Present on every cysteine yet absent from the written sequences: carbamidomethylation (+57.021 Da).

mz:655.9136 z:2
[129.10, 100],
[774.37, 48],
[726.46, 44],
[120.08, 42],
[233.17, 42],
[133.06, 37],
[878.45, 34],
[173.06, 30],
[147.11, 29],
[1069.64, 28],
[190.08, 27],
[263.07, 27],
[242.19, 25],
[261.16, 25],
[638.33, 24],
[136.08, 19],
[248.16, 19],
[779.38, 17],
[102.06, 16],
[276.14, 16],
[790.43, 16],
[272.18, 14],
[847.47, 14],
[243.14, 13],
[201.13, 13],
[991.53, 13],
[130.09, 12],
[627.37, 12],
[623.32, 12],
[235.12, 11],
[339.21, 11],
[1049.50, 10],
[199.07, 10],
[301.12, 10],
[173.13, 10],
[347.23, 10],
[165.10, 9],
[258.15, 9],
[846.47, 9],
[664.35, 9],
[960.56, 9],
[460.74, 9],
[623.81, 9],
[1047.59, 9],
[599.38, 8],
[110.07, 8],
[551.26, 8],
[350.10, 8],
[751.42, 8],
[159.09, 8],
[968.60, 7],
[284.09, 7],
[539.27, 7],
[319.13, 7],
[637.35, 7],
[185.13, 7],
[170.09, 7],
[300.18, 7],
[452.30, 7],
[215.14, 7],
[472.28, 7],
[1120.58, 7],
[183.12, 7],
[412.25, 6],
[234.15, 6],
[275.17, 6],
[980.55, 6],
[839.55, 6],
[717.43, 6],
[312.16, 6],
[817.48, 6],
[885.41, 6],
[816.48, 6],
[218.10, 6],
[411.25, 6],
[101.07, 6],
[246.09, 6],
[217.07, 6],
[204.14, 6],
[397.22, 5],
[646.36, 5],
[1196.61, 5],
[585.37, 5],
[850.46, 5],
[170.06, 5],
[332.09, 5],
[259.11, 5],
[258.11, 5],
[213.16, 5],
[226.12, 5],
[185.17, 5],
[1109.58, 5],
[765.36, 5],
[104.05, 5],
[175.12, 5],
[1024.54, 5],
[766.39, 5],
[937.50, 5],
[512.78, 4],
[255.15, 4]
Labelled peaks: 147.11 (y1 +K); 275.17 (y2 +Q); 726.46 (y6); 839.55 (y7 +I); 968.60 (y8 +E); 1069.64 (y9 +T); 599.38 (y10++ +K); 242.19 (b2 +LK); 472.28 (b4 +TE); 585.37 (b5 +I); 129.10 (y1-H2O); 130.09 (y1-NH3); 258.15 (y2-NH3); 101.07 (Imm-Q); 102.06 (Imm-E)
ID: LKTEIPQLIQK - high
PTMs: none | Matched intensity: 25% | Bonds covered: 7 of 10 | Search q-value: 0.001 | Measured neutral mass: 1309.813 Da
Likely co-fragmented peptide: M[Oxidation]DSLEQELVTK, 2+, precursor 654.83. Ions: 248.16 (y2); 263.07 (b2); 347.23 (y3); 350.10 (b3); 717.43 (y6); 846.47 (y7)

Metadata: Sample details: material: bacterial cells; medium: meat simulation medium; time: exponential growth phase. The protein sample was treated with trypsin for digestion. Instrument: Q Exactive HF-X; fragmentation: HCD.